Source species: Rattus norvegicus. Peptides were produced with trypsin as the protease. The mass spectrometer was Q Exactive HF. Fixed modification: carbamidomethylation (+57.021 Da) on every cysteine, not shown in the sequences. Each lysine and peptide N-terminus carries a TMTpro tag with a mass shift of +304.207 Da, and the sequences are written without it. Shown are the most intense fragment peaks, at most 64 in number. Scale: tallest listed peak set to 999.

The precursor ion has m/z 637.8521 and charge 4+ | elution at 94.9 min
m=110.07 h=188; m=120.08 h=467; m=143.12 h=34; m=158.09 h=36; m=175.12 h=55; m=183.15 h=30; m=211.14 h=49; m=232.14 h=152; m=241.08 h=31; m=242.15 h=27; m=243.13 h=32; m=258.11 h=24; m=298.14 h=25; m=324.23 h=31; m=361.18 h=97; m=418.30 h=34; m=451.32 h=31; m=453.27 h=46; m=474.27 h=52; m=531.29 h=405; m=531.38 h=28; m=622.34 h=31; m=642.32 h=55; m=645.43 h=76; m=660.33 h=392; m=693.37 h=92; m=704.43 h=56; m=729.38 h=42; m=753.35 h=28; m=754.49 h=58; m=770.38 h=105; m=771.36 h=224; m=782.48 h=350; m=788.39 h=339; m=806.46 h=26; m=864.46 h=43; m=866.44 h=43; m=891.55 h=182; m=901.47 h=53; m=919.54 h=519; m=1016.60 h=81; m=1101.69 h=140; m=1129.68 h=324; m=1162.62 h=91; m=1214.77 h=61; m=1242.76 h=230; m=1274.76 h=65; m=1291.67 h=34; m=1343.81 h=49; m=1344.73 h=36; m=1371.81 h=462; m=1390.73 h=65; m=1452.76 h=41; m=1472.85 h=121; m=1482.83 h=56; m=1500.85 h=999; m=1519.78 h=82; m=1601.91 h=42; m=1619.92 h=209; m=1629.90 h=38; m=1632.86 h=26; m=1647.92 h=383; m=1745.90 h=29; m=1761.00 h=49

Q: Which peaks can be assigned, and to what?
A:
* 175.12 = y1+ +R
* 232.14 = y2+ +G
* 361.18 = y3+ +E
* 474.27 = y4+ +L
* 531.29 = y5+ +G
* 660.33 = y6+ +E
* 788.39 = y7+ +Q
* 901.47 = y8+ +L
* 418.30 = b1+ +L
* 531.38 = b2+ +L
* 645.43 = b3+ +N
* 782.48 = b4+ +H
* 919.54 = b5+ +H
* 1016.60 = b6+ +P
* 1129.68 = b7+ +L
* 1242.76 = b8+ +L
* 1371.81 = b9+ +E
* 1500.85 = b10+ +E
* 1647.92 = b11+ +F
* 1761.00 = b12+ +L
* 158.09 = y1-NH3+
* 642.32 = y6-H2O+
* 770.38 = y7-H2O+
* 771.36 = y7-NH3+
* 1482.83 = b10-H2O+
* 1629.90 = b11-H2O+
* 754.49 = a4+
* 891.55 = a5+
* 1101.69 = a7+
* 1214.77 = a8+
* 1343.81 = a9+
* 1472.85 = a10+
* 1619.92 = a11+
* 183.15 = int PL-CO
* 211.14 = int PL
* 242.15 = int LQ
* 243.13 = int LE
* 258.11 = int QE
* 324.23 = int PLL
* 453.27 = int PLLE
* 729.38 = int PLLEEF
* 110.07 = imm(H)
* 120.08 = imm(F)

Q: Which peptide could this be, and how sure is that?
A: LLNHHPLLEEFLQEGLEGR
Confidence: very strong

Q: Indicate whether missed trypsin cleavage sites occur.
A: Zero.

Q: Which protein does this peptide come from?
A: Seizure related 6 homolog (Sez6, F1MA42), residues 66 to 84.